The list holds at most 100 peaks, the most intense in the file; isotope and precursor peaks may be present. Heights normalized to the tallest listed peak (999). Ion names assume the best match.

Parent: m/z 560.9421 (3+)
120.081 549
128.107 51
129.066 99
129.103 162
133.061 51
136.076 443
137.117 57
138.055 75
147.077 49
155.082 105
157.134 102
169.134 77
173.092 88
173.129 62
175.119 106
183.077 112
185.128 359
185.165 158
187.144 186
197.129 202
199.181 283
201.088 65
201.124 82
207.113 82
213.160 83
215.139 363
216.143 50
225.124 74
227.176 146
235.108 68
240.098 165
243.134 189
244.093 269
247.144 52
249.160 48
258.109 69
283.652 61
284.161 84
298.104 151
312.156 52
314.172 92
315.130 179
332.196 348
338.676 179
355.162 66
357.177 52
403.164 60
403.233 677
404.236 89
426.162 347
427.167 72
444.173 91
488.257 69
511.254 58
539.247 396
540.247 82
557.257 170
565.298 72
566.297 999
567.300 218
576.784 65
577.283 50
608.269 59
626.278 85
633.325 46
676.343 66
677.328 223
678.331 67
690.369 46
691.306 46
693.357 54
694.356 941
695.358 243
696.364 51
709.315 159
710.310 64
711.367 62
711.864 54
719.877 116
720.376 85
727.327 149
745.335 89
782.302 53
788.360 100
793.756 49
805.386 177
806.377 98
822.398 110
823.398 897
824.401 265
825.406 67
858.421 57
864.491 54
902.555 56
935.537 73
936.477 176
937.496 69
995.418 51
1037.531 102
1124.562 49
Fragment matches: 185.128 = y1 | 332.196 = y2 | 403.233 = y3 | 566.297 = y4 | 283.652 = y4++ | 694.356 = y5 | 823.398 = y6 | 936.477 = y7 | 1037.531 = y8 | 1124.562 = y9 | 201.088 = b2 | 444.173 = b4 | 557.257 = b5 | 745.335 = b7 | 858.421 = b8 | 677.328 = y5-NH3 | 805.386 = y6-H2O | 806.377 = y6-NH3 | 183.077 = b2-H2O | 298.104 = b3-H2O | 426.162 = b4-H2O | 539.247 = b5-H2O | 626.278 = b6-H2O | 727.327 = b7-H2O | 173.092 = a2 | 173.129 = int LS-CO | 187.144 = int TL-CO | 197.129 = int TL-H2O | 201.124 = int LS | 207.113 = int YA-CO | 215.139 = int TL | 225.124 = int LE-H2O | 235.108 = int YA | 240.098 = int EQ-H2O | 243.134 = int LE | 244.093 = int DQ | 258.109 = int EQ | 315.130 = int ADQ | 357.177 = int DQL | 120.081 = immonium F | 136.076 = immonium Y | 216.143 = int TL iso1 | 404.236 = y3 iso1 | 427.167 = b4-H2O iso1 | 540.247 = b5-H2O iso1 | 567.300 = y4 iso1 | 678.331 = y5-NH3 iso1 | 695.358 = y5 iso1 | 696.364 = y5 iso2 | 824.401 = y6 iso1 | 825.406 = y6 iso2
Candidates:
- EADQLSTLEQYAFR[Label:13C(6)15N(4)] (0.99)
Molecular formula: C67[13C]6H111N15[15N]4O26 | Explained intensity: 73% | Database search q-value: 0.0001 | Observed mass: 1679.804 Da

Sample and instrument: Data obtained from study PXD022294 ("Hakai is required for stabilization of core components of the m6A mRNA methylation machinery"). organism=Drosophila melanogaster. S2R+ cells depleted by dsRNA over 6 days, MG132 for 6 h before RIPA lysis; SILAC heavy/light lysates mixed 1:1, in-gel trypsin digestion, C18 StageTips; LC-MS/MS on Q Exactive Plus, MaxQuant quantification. Conditions of this sample: strain: S2R+; material: cells; silac mix: Hakai knockdown (heavy) vs lacZ control knockdown (light), forward. The proteins underwent trypsin digestion. Mass spectrometer Q Exactive Plus, fragmentation HCD.